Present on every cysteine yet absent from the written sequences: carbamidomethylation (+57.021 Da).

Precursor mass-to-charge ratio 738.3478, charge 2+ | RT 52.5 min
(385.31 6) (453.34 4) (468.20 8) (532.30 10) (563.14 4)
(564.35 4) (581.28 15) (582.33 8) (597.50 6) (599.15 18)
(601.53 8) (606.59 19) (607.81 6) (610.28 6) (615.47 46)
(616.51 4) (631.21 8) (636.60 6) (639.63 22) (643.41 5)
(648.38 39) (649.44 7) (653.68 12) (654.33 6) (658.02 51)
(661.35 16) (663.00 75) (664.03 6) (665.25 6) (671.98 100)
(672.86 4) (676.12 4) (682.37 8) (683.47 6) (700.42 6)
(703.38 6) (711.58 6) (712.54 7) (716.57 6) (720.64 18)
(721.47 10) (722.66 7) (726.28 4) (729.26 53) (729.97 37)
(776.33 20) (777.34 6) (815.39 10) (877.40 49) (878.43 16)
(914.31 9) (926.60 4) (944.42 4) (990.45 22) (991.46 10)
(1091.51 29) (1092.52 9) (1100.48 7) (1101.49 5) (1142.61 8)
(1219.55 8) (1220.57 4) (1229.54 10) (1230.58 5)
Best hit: GAGAQTLTDEREID
Reliability: 0.90
PTMs: none | Calculated monoisotopic mass: 1474.6900 Da | Precursor error: -6.0 ppm | Share of listed intensity explained: 52% | Bonds covered: 10 of 13 | Source protein: Mitochondria-eating protein C-terminal domain-containing protein (A0A8W8KSA7) | Residues: 760-773 | Order not shown by the fragments: G1-A4
What each peak is: b5 385.31 | b6-H2O 468.20 | y4 532.30 | b7-H2O 581.28 | y10-H2O(2+) 601.53 | y10(2+) 610.28 | b12(2+) 615.47 | y5 661.35 | b13(2+) 671.98 | b8-H2O 682.37 | b8 700.42 | parent-H2O(2+) 729.26 | y6 776.33 | y6+i 777.34 | b9 815.39 | y7 877.40 | y7+i 878.43 | b10 944.42 | y8 990.45 | y8+i 991.46 | y9 1091.51 | y9+i 1092.52 | b11 1100.48 | b11+i 1101.49 | y10 1219.55 | y10+i 1220.57 | b12 1229.54 | b12+i 1230.58

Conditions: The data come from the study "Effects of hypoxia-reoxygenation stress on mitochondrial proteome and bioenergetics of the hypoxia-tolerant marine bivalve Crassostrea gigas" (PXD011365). Sample organism: Magallana gigas. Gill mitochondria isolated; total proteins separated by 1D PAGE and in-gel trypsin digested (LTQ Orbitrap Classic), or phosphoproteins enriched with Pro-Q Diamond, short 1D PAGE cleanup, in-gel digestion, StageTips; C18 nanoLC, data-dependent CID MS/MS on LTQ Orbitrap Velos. Conditions of this sample: material: gill mitochondria; extract: phosphoprotein-enriched mitochondrial proteins. Protein cleavage by trypsin. The fragments were produced by CID. The fragment scans are low resolution (about ±0.5 m/z).